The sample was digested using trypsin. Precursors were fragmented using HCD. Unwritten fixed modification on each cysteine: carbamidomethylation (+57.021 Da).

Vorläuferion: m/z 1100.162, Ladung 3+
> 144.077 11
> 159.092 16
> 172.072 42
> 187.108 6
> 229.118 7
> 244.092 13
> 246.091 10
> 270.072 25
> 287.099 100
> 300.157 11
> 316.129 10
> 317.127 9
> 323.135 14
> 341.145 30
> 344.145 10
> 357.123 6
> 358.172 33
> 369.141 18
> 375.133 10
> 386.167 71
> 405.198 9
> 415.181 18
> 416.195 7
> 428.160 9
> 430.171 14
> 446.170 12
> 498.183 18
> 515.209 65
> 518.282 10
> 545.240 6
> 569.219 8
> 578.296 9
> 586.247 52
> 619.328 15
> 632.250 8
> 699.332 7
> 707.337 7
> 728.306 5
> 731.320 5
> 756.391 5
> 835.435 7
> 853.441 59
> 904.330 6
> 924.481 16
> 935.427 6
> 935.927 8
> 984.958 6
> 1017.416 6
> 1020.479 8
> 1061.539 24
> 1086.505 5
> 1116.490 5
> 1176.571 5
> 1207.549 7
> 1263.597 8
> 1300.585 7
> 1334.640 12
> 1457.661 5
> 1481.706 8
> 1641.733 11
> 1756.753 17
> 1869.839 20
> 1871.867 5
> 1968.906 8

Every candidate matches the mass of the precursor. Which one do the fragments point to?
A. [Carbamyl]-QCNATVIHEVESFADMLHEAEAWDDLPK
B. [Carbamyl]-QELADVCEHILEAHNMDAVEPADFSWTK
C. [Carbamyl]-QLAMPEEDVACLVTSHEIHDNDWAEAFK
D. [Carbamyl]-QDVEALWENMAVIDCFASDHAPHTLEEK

Answer: D ([Carbamyl]-QDVEALWENMAVIDCFASDHAPHTLEEK).

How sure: 0.99
Fragment matches:
287.099: b2
386.167: b3
515.209: b4
853.441: y7
586.247: b5
172.072: b1
358.172: a3
270.072: b2-NH3
1061.539: y9
1869.839: y16
498.183: b4-NH3
369.141: b3-NH3
415.181: DVEA internal
1756.753: y15
159.092: W immonium
924.481: y8
619.328: y5
430.171: WEN internal
244.092: EN internal
1334.640: y12
446.170: ENMA internal
144.077: a1
1641.733: y14
300.157: VEA internal
316.129: WE internal
518.282: y4
246.091: NM internal
344.145: DVE internal
375.133: ENM internal
578.296: PHTLE internal
317.127: NMA internal
405.198: y3
1263.597: y11
1481.706: y13
1020.479: y18++
935.927: y16++ M+1
1968.906: y17
569.219: b5-NH3
1300.585: y22++
699.332: b6
229.118: VE internal
707.337: PHTLEE internal
1207.549: y21++
416.195: NMAV internal
835.435: y7-H2O
984.958: y17++
935.427: y16++
357.123: ENM-H2O internal
1176.571: y10
756.391: y6